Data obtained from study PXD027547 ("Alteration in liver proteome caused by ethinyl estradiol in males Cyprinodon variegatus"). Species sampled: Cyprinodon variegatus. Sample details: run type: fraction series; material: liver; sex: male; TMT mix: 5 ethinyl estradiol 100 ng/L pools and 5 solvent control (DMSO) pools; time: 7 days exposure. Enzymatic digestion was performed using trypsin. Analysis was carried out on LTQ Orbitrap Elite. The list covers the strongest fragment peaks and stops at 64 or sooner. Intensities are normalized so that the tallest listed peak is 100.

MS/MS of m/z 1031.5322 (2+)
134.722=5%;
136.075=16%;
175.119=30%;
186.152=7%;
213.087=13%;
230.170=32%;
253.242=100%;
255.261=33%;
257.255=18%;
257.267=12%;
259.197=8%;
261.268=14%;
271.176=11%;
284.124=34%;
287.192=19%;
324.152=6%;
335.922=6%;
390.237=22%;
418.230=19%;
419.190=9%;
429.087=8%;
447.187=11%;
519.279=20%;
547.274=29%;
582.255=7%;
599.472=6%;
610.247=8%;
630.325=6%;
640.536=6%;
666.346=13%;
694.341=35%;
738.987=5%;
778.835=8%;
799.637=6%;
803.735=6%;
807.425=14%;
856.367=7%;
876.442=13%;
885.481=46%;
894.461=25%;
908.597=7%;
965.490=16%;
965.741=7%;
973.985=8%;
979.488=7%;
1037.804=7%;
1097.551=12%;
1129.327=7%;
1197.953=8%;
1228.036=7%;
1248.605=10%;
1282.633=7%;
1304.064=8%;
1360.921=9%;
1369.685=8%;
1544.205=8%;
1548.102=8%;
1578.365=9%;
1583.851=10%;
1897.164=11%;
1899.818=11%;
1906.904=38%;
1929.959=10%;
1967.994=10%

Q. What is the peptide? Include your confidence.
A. (+229.16)-GMEFLSAPDAYYVTLR
Match probability: 99%

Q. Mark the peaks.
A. y7 885.481; b4 694.341; internal APD 284.124; whole tag 230.170; y1 175.119; b3 547.274; b6 894.461; a2 390.237; a3 519.279; b1 287.192; b2 418.230; b7 965.490; Imm-Y 136.075; b5 807.425; b6-H2O 876.442; a4 666.346; y9 1097.551; internal PDAY 447.187; y2-NH3 271.176; b10 1248.605; internal PDAYY 610.247; a1 259.197

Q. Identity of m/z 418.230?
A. For m/z 418.230, the assignment is b2: the first 2 residues (GM), charge 1+.

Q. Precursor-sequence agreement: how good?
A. With a calculated m/z of 1031.5295, the error comes to +2.6 ppm.

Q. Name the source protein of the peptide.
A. 4-hydroxyphenylpyruvate dioxygenase (A0A3Q2E635), residues 286 to 301 (shared; other genes: 1).